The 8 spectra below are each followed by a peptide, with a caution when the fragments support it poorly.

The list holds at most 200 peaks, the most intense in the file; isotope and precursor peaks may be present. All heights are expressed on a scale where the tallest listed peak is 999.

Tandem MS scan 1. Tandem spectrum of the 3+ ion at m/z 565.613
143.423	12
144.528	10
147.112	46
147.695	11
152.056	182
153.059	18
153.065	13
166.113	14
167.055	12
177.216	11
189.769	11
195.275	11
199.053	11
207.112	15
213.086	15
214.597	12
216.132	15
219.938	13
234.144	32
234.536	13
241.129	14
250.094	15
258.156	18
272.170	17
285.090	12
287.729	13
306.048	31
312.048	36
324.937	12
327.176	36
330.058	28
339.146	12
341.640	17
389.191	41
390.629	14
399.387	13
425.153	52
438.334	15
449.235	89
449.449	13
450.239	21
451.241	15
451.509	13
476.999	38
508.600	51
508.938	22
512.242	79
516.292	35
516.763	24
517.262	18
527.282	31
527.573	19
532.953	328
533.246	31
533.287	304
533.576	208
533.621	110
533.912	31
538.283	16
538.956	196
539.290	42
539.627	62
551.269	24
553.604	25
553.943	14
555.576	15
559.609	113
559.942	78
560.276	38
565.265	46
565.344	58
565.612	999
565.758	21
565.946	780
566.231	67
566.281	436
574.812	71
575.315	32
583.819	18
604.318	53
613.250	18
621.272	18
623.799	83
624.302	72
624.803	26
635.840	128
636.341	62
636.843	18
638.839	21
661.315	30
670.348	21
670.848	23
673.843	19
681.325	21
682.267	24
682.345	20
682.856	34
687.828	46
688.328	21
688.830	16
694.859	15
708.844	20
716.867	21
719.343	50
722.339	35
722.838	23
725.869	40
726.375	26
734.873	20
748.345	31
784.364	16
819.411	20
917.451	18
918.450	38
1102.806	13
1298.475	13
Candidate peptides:
  TRS(+79.97)PVRGISPDAGSSK | high, 99%
Mods: phosphorylation on S3
Monoisotopic mass: 1693.8149 Da
Matched intensity: 67%
Neutral mass: 1693.817 Da
Assigned peaks: 147.112 = y1+; 234.144 = y2+; 449.235 = y5+; 661.315 = y7+; 748.345 = y8+; 918.450 = y10+; 635.840 = y13++; 719.343 = y14++; 258.156 = b2+; 425.153 = b3+; 621.272 = b5+; 389.191 = b6++; 623.799 = b11++; 687.828 = b13++; 216.132 = y2-H2O+; 670.348 = y14-H3PO4++; 241.129 = b2-NH3+; 327.176 = b3-H3PO4+; 574.812 = b11-H3PO4++; 638.839 = b13-H3PO4++; 722.339 = b14-H2O++; 725.869 = b15-H3PO4++; 532.953 = parent-H3PO4+++; 559.609 = parent-H2O+++; 565.612 = parent+++; 213.086 = internal PD; 450.239 = y5+ isotope; 533.287 = parent-H3PO4+++ isotope; 533.621 = parent-H3PO4+++ 2nd isotope; 559.942 = parent-H2O+++ isotope; 560.276 = parent-H2O+++ 2nd isotope; 565.946 = parent+++ isotope; 566.281 = parent+++ 2nd isotope; 575.315 = b11-H3PO4++ isotope; 624.302 = b11++ isotope; 624.803 = b11++ 2nd isotope; 636.341 = y13++ isotope; 636.843 = y13++ 2nd isotope; 670.848 = y14-H3PO4++ isotope; 688.328 = b13++ isotope; 688.830 = b13++ 2nd isotope; 722.838 = b14-H2O++ isotope; 726.375 = b15-H3PO4++ isotope

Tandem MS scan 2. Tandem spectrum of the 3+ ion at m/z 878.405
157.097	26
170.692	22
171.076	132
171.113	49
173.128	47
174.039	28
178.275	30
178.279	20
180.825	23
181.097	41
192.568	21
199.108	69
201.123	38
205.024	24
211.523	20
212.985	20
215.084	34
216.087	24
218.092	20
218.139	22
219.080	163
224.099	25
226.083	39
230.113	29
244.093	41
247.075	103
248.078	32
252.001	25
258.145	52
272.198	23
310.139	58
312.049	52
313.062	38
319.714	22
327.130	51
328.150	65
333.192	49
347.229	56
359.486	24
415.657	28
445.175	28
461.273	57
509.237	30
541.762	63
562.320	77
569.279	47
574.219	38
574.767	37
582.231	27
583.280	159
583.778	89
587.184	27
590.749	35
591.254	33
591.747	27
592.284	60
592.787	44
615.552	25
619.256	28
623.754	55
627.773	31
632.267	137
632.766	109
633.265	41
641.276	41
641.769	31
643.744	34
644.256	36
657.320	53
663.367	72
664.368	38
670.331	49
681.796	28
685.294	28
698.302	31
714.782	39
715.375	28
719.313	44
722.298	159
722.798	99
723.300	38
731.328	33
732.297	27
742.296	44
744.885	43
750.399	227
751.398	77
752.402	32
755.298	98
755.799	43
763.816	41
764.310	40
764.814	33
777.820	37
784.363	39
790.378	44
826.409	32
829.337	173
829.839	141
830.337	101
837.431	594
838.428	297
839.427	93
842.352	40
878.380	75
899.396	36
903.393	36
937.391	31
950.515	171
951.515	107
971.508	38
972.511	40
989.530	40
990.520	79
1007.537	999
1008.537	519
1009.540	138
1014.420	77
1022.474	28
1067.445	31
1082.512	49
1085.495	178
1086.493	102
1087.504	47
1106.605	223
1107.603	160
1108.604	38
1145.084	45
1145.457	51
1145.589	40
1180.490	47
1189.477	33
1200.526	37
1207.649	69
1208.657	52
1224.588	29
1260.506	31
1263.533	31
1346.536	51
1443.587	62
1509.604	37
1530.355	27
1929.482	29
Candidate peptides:
  DMPTESNKS(+79.97)INETVGLSSTTNTVK | medium, 80%
  DMPTES(+79.97)NKSINETVGLSSTTNTVK | very low, 15%
Same sequence; the site is what is uncertain.
Neutral mass: 2632.193 Da
Assigned peaks for the first candidate: 347.229 = y3+; 461.273 = y4+; 562.320 = y5+; 663.367 = y6+; 750.399 = y7+; 837.431 = y8+; 950.515 = y9+; 1007.537 = y10+; 1106.605 = y11+; 1207.649 = y12+; 247.075 = b2+; 445.175 = b4+; 574.219 = b5+; 903.393 = b8+; 842.352 = b15++; 989.530 = y10-H2O+; 1145.084 = y22-H3PO4++; 1085.495 = b10-H3PO4+; 1509.604 = b13-H2O+; 755.298 = b13-H2O++; 219.080 = a2+; 157.097 = internal VG; 171.113 = internal GL; 173.128 = internal TV-CO; 181.097 = internal PT-H2O; 199.108 = internal PT; 201.123 = internal TV; 226.083 = internal NE-H2O; 244.093 = internal NE; 258.145 = internal TVG; 310.139 = internal PTE-H2O; 328.150 = internal PTE; 657.320 = internal PTESNK; 248.078 = b2+ isotope; 664.368 = y6+ isotope; 751.398 = y7+ isotope; 752.402 = y7+ 2nd isotope; 755.799 = b13-H2O++ isotope; 838.428 = y8+ isotope; 839.427 = y8+ 2nd isotope; 951.515 = y9+ isotope; 1008.537 = y10+ isotope; 1009.540 = y10+ 2nd isotope; 1086.493 = b10-H3PO4+ isotope; 1087.504 = b10-H3PO4+ 2nd isotope; 1107.603 = y11+ isotope; 1108.604 = y11+ 2nd isotope; 1145.589 = y22-H3PO4++ isotope; 1208.657 = y12+ isotope

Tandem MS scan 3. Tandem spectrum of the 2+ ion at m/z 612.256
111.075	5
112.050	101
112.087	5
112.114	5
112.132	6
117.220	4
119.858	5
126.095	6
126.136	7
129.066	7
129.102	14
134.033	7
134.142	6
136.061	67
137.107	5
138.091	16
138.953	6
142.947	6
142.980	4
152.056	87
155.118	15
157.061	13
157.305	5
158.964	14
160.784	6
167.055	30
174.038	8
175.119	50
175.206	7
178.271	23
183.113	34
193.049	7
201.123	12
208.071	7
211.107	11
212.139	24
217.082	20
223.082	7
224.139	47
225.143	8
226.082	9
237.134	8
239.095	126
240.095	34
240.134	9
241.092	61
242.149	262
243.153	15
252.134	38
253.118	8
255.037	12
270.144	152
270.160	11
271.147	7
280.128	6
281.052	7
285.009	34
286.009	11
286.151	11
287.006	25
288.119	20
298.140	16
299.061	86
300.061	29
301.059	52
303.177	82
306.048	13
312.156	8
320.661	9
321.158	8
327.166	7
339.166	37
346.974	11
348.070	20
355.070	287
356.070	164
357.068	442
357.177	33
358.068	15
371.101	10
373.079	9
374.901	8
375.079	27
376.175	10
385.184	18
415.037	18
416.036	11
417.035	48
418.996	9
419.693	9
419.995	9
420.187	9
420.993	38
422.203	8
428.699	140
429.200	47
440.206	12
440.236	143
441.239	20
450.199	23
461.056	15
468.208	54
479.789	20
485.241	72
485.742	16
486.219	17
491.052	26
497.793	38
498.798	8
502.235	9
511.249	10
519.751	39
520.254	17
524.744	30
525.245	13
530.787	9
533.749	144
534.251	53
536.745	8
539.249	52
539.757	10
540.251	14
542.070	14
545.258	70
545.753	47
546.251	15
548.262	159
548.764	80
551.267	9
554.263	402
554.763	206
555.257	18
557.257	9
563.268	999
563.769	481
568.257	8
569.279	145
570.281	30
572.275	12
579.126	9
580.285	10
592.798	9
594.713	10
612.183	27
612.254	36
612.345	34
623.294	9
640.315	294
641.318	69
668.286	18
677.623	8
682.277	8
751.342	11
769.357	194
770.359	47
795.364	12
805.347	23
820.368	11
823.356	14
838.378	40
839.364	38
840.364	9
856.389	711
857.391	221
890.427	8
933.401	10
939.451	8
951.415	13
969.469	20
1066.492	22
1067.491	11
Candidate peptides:
  SS(+79.97)ISEAEHQR | fairly high, 85%
  S(+79.97)SISEAEHQR | very low, 15%
Same sequence; the site is what is uncertain.
Mods: phosphorylation on S2
Monoisotopic mass: 1222.4979 Da
Matched intensity: 50%
Neutral mass: 1222.497 Da
Assigned peaks for the first candidate: 175.119 = y1+; 303.177 = y2+; 440.236 = y3+; 569.279 = y4+; 640.315 = y5+; 320.661 = y5++; 769.357 = y6+; 385.184 = y6++; 856.389 = y7+; 428.699 = y7++; 969.469 = y8+; 485.241 = y8++; 255.037 = b2+; 286.151 = y2-NH3+; 551.267 = y4-H2O+; 623.294 = y5-NH3+; 751.342 = y6-H2O+; 376.175 = y6-H2O++; 838.378 = y7-H2O+; 839.364 = y7-NH3+; 419.693 = y7-H2O++; 420.187 = y7-NH3++; 519.751 = y9-H3PO4++; 157.061 = b2-H3PO4+; 270.144 = b3-H3PO4+; 357.177 = b4-H3PO4+; 486.219 = b5-H3PO4+; 557.257 = b6-H3PO4+; 823.356 = b8-H3PO4+; 951.415 = b9-H3PO4+; 563.268 = parent-H3PO4++; 612.254 = parent++; 183.113 = internal IS-H2O; 201.123 = internal IS; 217.082 = internal SE; 288.119 = internal SEA; 112.087 = immonium R-NH3; 271.147 = b3-H3PO4+ isotope; 321.158 = y5++ isotope; 429.200 = y7++ isotope; 441.239 = y3+ isotope; 485.742 = y8++ isotope; 520.254 = y9-H3PO4++ isotope; 563.769 = parent-H3PO4++ isotope; 570.281 = y4+ isotope; 641.318 = y5+ isotope; 770.359 = y6+ isotope; 840.364 = y7-NH3+ isotope; 857.391 = y7+ isotope

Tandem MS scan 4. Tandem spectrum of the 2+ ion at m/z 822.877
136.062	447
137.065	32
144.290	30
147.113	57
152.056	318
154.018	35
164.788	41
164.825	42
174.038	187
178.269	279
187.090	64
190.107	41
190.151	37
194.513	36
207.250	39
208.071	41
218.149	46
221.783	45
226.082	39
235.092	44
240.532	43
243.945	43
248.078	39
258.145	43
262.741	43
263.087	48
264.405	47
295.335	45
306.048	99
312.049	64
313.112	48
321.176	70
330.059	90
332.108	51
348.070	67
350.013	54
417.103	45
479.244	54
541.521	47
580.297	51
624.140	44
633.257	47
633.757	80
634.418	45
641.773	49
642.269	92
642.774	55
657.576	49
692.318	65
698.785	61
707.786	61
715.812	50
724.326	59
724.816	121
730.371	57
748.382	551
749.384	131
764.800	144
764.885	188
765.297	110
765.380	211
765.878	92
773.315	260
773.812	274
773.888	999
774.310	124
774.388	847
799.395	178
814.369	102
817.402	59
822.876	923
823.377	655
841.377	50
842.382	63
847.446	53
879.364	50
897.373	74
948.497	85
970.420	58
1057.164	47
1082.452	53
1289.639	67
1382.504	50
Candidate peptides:
  KEGS(+79.97)TNTVPATSASSK | medium, 70%
  KEGST(+79.97)NTVPATSASSK | very low, 30%
Same sequence; the site is what is uncertain.
Neutral mass: 1643.739 Da
Assigned peaks for the first candidate: 147.113 = y1+; 321.176 = y3+; 479.244 = y5+; 580.297 = y6+; 748.382 = y8+; 847.446 = y9+; 948.497 = y10+; 258.145 = b2+; 897.373 = b8+; 730.371 = y8-H2O+; 1289.639 = y14-H3PO4+; 799.395 = b8-H3PO4+; 879.364 = b8-H2O+; 773.888 = parent-H3PO4++; 814.369 = parent-NH3++; 822.876 = parent++; 749.384 = y8+ isotope; 774.388 = parent-H3PO4++ isotope; 823.377 = parent++ isotope

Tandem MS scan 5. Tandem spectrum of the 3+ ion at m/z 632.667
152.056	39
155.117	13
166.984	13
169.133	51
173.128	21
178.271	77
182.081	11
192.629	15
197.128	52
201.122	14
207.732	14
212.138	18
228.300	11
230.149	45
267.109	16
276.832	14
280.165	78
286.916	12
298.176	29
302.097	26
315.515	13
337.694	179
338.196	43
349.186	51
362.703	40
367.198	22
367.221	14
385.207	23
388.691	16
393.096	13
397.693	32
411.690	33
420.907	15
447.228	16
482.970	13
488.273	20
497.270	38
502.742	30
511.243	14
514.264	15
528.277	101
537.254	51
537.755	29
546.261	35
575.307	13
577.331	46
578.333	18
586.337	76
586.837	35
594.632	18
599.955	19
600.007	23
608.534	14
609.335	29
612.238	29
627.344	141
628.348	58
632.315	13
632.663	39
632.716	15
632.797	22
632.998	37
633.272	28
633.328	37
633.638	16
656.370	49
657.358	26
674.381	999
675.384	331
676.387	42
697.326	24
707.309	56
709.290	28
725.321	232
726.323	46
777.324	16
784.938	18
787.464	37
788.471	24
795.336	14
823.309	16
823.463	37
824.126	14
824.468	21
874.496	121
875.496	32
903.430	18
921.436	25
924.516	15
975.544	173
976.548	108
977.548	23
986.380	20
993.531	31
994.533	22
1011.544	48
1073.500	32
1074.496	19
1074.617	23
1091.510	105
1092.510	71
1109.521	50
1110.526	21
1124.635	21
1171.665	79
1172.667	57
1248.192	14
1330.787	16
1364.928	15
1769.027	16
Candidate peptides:
  TKS(+79.97)NTIPVTSIPSTNKK | fairly high, 85%
  TKSNT(+79.97)IPVTSIPSTNKK | very low, 10%
Same sequence; the site is what is uncertain.
Mods: phosphorylation on S3
Monoisotopic mass: 1894.9765 Da
Matched intensity: 80%
Neutral mass: 1894.979 Da
Assigned peaks for the first candidate: 577.331 = y5+; 674.381 = y6+; 337.694 = y6++; 787.464 = y7+; 874.496 = y8+; 975.544 = y9+; 488.273 = y9++; 1074.617 = y10+; 1171.665 = y11+; 586.337 = y11++; 230.149 = b2+; 612.238 = b5+; 725.321 = b6+; 411.690 = b7++; 921.436 = b8+; 1109.521 = b10+; 280.165 = y5-H2O++; 656.370 = y6-H2O+; 657.358 = y6-NH3+; 784.938 = y15-H3PO4++; 212.138 = b2-H2O+; 514.264 = b5-H3PO4+; 627.344 = b6-H3PO4+; 707.309 = b6-H2O+; 362.703 = b7-H3PO4++; 823.463 = b8-H3PO4+; 903.430 = b8-H2O+; 924.516 = b9-H3PO4+; 502.742 = b9-H2O++; 1011.544 = b10-H3PO4+; 1091.510 = b10-H2O+; 546.261 = b10-H2O++; 1124.635 = b11-H3PO4+; 697.326 = a6+; 600.007 = parent-H3PO4+++; 632.663 = parent+++; 169.133 = internal PV-CO; 173.128 = internal VT-CO; 197.128 = internal PV; 201.122 = internal VT; 298.176 = internal PVT; 385.207 = internal PVTS; 528.277 = internal PSTNK; 338.196 = y6++ isotope; 578.333 = y5+ isotope; 586.837 = y11++ isotope; 628.348 = b6-H3PO4+ isotope; 632.998 = parent+++ isotope; 633.328 = parent+++ 2nd isotope; 675.384 = y6+ isotope; 676.387 = y6+ 2nd isotope; 726.323 = b6+ isotope; 788.471 = y7+ isotope; 824.468 = b8-H3PO4+ isotope; 875.496 = y8+ isotope; 976.548 = y9+ isotope; 977.548 = y9+ 2nd isotope; 1092.510 = b10-H2O+ isotope; 1110.526 = b10+ isotope; 1172.667 = y11+ isotope

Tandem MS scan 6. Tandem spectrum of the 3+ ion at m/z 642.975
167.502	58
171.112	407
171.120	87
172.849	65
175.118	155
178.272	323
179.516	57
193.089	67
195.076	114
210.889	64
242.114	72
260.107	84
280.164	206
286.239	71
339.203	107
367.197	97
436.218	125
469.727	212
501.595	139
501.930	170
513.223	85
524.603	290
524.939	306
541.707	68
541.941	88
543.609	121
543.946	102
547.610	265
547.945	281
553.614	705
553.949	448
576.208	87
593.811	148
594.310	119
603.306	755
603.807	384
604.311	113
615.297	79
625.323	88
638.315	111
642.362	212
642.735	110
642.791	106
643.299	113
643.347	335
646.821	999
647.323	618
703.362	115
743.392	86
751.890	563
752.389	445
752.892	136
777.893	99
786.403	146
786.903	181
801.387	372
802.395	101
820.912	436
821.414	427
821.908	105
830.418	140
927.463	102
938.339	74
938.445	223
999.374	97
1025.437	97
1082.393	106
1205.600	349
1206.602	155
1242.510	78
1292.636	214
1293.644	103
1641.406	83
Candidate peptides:
  VASS(+79.97)PISPGLHSTQYFR | fairly high, 95%
Mods: phosphorylation on S4
Monoisotopic mass: 1925.9037 Da
Matched intensity: 46%
Neutral mass: 1925.903 Da
Assigned peaks: 175.118 = y1+; 801.387 = y6+; 938.445 = y7+; 469.727 = y7++; 1205.600 = y10+; 603.306 = y10++; 1292.636 = y11+; 646.821 = y11++; 703.362 = y12++; 751.890 = y13++; 171.112 = b2+; 786.403 = y14-H3PO4++; 242.114 = internal SPG; 603.807 = y10++ isotope; 604.311 = y10++ 2nd isotope; 647.323 = y11++ isotope; 752.389 = y13++ isotope; 752.892 = y13++ 2nd isotope; 786.903 = y14-H3PO4++ isotope; 802.395 = y6+ isotope; 1206.602 = y10+ isotope; 1293.644 = y11+ isotope

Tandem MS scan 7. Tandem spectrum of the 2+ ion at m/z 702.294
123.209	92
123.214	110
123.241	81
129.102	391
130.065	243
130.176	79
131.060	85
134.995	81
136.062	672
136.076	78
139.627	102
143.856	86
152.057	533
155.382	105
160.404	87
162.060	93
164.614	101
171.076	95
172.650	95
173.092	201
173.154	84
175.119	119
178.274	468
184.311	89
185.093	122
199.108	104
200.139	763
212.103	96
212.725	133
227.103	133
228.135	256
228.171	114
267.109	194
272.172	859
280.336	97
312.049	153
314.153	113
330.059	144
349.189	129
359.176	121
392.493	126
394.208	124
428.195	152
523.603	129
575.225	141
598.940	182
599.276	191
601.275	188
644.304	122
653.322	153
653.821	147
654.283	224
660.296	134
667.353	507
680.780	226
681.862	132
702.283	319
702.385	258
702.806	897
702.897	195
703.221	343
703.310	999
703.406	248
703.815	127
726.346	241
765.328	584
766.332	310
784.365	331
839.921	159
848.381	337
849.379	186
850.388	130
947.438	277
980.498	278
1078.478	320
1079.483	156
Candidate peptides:
  NLMS(+79.97)LPTNT(+79.97)PR | fairly high, 90%
  NLMS(+79.97)LPT(+79.97)NTPR | very low, 10%
Same sequence; the site is what is uncertain.
Mods: phosphorylation on S4 and phosphorylation on T9
Monoisotopic mass: 1402.5717 Da
Matched intensity: 26%
Neutral mass: 1402.573 Da
Assigned peaks for the first candidate: 175.119 = y1+; 272.172 = y2+; 765.328 = y6+; 228.135 = b2+; 359.176 = b3+; 667.353 = y6-H3PO4+; 947.438 = y8-H3PO4+; 1078.478 = y9-H3PO4+; 428.195 = b4-H3PO4+; 200.139 = a2+; 766.332 = y6+ isotope; 1079.483 = y9-H3PO4+ isotope

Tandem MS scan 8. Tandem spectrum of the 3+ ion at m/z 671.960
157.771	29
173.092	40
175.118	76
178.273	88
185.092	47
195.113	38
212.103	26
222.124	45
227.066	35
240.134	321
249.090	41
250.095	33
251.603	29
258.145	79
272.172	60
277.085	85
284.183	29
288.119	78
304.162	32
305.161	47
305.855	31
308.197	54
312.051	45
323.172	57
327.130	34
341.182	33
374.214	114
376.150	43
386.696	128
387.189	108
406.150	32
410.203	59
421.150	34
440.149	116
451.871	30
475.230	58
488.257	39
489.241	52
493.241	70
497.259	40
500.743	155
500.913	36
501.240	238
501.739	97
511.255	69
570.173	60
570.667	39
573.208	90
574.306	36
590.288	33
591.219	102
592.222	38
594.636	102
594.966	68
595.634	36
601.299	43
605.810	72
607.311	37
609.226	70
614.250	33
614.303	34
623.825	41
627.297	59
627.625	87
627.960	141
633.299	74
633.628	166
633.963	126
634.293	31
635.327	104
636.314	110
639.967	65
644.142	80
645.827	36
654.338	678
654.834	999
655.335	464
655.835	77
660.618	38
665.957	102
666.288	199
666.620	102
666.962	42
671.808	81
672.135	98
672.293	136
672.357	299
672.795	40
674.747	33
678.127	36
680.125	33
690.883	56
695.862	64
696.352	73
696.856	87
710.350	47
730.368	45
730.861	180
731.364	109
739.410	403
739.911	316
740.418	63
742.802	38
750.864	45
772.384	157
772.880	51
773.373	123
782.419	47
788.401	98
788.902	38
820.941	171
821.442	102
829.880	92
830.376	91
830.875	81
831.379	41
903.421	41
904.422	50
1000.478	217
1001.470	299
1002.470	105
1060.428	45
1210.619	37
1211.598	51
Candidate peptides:
  EKT(+79.97)ST(+79.97)PPLPMHFNAQR | low, 60%
  EKTS(+79.97)T(+79.97)PPLPMHFNAQR | very low, 30%
  EKT(+79.97)S(+79.97)TPPLPMHFNAQR | very low, 10%
Same sequence; the site is what is uncertain.
Neutral mass: 2012.858 Da
Assigned peaks for the first candidate: 175.118 = y1+; 374.214 = y3+; 488.257 = y4+; 635.327 = y5+; 772.384 = y6+; 386.696 = y6++; 903.421 = y7+; 1000.478 = y8+; 500.743 = y8++; 1210.619 = y10+; 605.810 = y10++; 654.338 = y11++; 258.145 = b2+; 645.827 = y11-NH3++; 695.862 = y12-H3PO4++; 829.880 = y14-H3PO4++; 240.134 = b2-H2O+; 341.182 = b3-H3PO4+; 421.150 = b3-H2O+; 609.226 = b5-H3PO4+; 665.957 = parent-H2O+++; 666.288 = parent-NH3+++; 308.197 = internal PPL; 654.834 = y11++ isotope; 655.335 = y11++ 2nd isotope; 655.835 = y11++ 3rd isotope; 666.620 = parent-NH3+++ isotope; 666.962 = parent-NH3+++ 2nd isotope; 696.352 = y12-H3PO4++ isotope; 696.856 = y12-H3PO4++ 2nd isotope; 830.376 = y14-H3PO4++ isotope; 830.875 = y14-H3PO4++ 2nd isotope; 831.379 = y14-H3PO4++ 3rd isotope

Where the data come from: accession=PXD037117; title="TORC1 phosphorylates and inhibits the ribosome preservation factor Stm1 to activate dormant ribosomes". Organisms in this study: Saccharomyces cerevisiae and Homo sapiens. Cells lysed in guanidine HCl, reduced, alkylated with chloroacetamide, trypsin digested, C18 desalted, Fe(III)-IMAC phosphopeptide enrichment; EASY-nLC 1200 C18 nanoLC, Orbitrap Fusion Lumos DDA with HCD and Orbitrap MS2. The instrument used was Orbitrap Fusion Lumos.